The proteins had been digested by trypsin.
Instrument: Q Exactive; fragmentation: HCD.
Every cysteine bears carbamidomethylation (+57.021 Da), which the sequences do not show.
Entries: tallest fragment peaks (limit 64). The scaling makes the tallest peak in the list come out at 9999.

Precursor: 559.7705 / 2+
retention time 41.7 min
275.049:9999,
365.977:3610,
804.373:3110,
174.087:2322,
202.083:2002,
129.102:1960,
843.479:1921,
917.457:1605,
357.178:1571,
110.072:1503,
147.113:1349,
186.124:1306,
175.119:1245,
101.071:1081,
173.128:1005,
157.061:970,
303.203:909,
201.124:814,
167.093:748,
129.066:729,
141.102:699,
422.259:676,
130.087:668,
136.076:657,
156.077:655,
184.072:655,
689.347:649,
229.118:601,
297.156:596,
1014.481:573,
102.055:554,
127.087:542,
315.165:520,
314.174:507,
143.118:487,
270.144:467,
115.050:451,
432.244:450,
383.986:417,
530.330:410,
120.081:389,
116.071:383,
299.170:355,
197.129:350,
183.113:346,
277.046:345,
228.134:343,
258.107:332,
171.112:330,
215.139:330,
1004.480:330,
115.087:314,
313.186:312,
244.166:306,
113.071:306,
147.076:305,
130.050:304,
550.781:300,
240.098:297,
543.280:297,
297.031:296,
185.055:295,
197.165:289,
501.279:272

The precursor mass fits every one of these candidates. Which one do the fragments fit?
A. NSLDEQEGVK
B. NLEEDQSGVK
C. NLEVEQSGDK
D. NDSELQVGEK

A fits best. b and y ions that find a matching peak: 9 for A, 5 for B, 4 for C and 3 for D.

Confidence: confident
Labelled peaks: {"y1": 147.113, "y3": 303.203, "y4": 432.244, "y6": 689.347, "y7": 804.373, "y8": 917.457, "y9": 1004.480, "b2": 202.083, "b3": 315.165, "y1-H2O": 129.102, "y1-NH3": 130.087, "y5-NH3": 543.280, "b2-H2O": 184.072, "b2-NH3": 185.055, "b3-H2O": 297.156, "a2": 174.087, "Q immonium": 101.071, "E immonium": 102.055}